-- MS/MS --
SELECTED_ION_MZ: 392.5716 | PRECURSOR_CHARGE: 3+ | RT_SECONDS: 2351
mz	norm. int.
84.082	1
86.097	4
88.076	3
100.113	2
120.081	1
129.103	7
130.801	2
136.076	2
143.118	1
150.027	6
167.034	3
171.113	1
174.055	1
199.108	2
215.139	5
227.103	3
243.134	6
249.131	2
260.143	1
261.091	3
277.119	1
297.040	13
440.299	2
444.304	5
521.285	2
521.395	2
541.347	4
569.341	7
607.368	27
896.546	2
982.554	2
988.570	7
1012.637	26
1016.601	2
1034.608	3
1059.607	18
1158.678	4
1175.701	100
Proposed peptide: VALREIRRY
Est. probability: 90%
Modified residues: none; Monoisotopic mass: 1174.6935 Da; Mass error: -0.4 ppm; Matched intensity: 61%; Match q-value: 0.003; Measured neutral mass: 1174.693 Da; Residues the ladder does not order: V1-A2, L3-R4, I6-Y9
Annotation: 86.097: imm. L/I; 136.076: imm. Y; 143.118: a2; 171.113: b2; 440.299: b4; 541.347: a5; 569.341: b5; 607.368: y4; 988.570: y7-NH3; 1059.607: y8-NH3; 1175.701: precursor

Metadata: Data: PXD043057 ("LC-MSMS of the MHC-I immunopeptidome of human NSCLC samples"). Species: Homo sapiens. Experimental condition: material: lung tumor tissue; clinical group: non-small cell lung carcinoma; extract: MHC class I immunoprecipitation (W6/32), eluted peptides. The peptides went into the measurement without being digested by a protease. Instrument | orbitrap.